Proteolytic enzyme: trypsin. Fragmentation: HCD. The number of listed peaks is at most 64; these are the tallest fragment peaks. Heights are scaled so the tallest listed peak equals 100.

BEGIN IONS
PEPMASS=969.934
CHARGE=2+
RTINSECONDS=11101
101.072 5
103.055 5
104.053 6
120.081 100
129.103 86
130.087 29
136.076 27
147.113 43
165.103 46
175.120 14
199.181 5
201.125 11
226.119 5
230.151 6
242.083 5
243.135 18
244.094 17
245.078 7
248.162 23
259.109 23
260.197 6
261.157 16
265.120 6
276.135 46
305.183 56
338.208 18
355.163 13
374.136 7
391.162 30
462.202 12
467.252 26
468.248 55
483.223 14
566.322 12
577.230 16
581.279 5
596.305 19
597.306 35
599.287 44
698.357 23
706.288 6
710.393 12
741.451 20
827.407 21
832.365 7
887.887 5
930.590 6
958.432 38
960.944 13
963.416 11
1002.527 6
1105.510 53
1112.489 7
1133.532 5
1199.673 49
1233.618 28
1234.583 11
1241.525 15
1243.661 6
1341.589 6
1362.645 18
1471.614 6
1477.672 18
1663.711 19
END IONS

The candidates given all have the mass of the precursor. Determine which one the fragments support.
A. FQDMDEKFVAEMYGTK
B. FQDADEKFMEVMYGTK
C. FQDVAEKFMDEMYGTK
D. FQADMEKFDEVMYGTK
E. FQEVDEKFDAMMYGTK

Best fit: B

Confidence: confident, 99%
Peak assignments: 120.081: imm(F); 129.103: y1-H2O; 305.183: y3; 468.248: y4; 1105.510: y9; 276.135: b2; 599.287: y5; 147.113: y1; 958.432: y8; 391.162: b3; 130.087: y1-NH3; 1233.618: y10; 136.076: imm(Y); 698.357: y6; 259.109: b2-NH3; 248.162: y2; 827.407: y7; 1663.711: y14; 1477.672: y12; 1362.645: y11; 244.094: internal-QD; 577.230: b5; 1241.525: b10; 960.944: parent-H2O++; 462.202: b4; 963.416: b8-H2O; 1112.489: b9; 832.365: y14++; 245.078: internal-DE; 374.136: b3-NH3; 1471.614: b12; 104.053: imm(M); 230.151: y2-H2O; 101.072: imm(Q); 887.887: b15-H2O++; 581.279: y5-H2O